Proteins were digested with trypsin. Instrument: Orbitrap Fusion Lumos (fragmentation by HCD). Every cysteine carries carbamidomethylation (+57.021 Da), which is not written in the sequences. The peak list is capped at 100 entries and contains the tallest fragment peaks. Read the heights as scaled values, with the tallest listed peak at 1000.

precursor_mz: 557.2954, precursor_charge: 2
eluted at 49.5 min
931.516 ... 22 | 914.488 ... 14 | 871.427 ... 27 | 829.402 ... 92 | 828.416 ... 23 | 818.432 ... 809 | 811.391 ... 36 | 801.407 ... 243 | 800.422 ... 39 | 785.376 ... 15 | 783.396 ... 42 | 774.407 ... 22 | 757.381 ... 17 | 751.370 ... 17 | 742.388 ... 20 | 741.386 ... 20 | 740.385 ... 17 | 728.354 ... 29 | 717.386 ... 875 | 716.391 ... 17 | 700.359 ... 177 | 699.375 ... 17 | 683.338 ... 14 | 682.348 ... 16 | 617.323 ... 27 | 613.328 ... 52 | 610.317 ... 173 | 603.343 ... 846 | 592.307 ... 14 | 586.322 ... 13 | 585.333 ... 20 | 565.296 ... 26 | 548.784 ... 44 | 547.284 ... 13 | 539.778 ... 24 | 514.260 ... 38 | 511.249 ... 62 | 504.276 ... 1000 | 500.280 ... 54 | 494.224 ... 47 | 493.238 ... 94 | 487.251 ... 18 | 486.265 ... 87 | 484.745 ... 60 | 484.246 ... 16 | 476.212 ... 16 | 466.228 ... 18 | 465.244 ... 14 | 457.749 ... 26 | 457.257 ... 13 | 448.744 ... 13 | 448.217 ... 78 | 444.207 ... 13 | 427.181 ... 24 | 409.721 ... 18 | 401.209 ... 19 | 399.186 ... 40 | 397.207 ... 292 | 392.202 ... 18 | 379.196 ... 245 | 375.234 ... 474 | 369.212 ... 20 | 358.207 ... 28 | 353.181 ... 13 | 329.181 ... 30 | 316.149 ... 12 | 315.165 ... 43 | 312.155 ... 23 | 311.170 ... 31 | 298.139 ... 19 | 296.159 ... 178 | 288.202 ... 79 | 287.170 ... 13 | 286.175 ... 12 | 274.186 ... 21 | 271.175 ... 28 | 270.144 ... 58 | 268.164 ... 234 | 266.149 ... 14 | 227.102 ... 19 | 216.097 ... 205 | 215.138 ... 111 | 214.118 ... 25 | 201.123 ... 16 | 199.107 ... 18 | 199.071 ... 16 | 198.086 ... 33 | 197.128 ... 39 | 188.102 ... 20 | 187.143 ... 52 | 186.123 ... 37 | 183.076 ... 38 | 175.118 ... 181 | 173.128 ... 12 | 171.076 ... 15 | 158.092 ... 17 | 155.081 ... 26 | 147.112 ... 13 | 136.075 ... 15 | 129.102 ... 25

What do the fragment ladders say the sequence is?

A precursor at m/z 557.2954 with charge 2+ means a neutral mass of 1112.576 Da.

y series | from C-terminus | start H2O + H+ (19.018):
y1 175.118: +156.100 = R
y2 288.202: +113.084 = L/I
y3 375.234: +87.032 = S
y4 504.276: +129.042 = E
y5 603.343: +99.067 = V
y6 717.386: +114.043 = N
y7 818.432: +101.046 = T
y8 931.516: +113.084 = L/I
Difference between MH+ and the last y ion: 182.07 = a stretch that the mass alone does not identify

b series, read from the N-terminus, beginning at a proton (1.007):
b 183.076: +182.069 = a stretch that the mass alone does not identify
b 296.159: +113.083 = L/I
b 397.207: +101.048 = T
b 511.249: +114.042 = N
b 610.317: +99.068 = V

What the steps support is <gap 182.069>LTNVESLR; they leave the rest open. Mass does not tell L from I, so L stands for either.

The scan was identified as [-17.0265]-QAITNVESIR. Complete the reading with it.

[-17.0265]-QA weighs 182.069, for the gap of 182.069.
Calculated mass 1112.583 Da; observed 1112.576 Da.

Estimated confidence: secure
Interpreted peaks: a2 (155.081), y1-NH3 (158.092), internal SI-CO (173.128), y1 (175.118), b2 (183.076), internal NV-CO (186.123), internal IT-CO (187.143), internal TN-CO (188.102), internal IT-H2O (197.128), internal TN-H2O (198.086), internal SI (201.123), internal NV (214.118), internal IT (215.138), internal TN (216.097), a3 (268.164), y2-NH3 (271.175), internal AIT (286.175), y2 (288.202), b3 (296.159), internal VES-H2O (298.139), internal ITN-H2O (311.170), internal TNV (315.165), internal VES (316.149), internal ITN (329.181), y3-NH3 (358.207), a4 (369.212), y3 (375.234), b4-H2O (379.196), b4 (397.207), y7-NH3²⁺ (401.209), y7²⁺ (409.721), internal TNVE (444.207), y8-H2O²⁺ (457.257), y8-NH3²⁺ (457.749), y4-H2O (486.265), y4-NH3 (487.251), b5-H2O (493.238), b5-NH3 (494.224), y4 (504.276), b5 (511.249), prec-NH3²⁺ (548.784), y5-H2O (585.333), y5-NH3 (586.322), b6-H2O (592.307), y5 (603.343), b6 (610.317), y6-H2O (699.375), y6-NH3 (700.359), y6 (717.386), y7-H2O (800.422), y7-NH3 (801.407), y7 (818.432), y8-NH3 (914.488), y8 (931.516)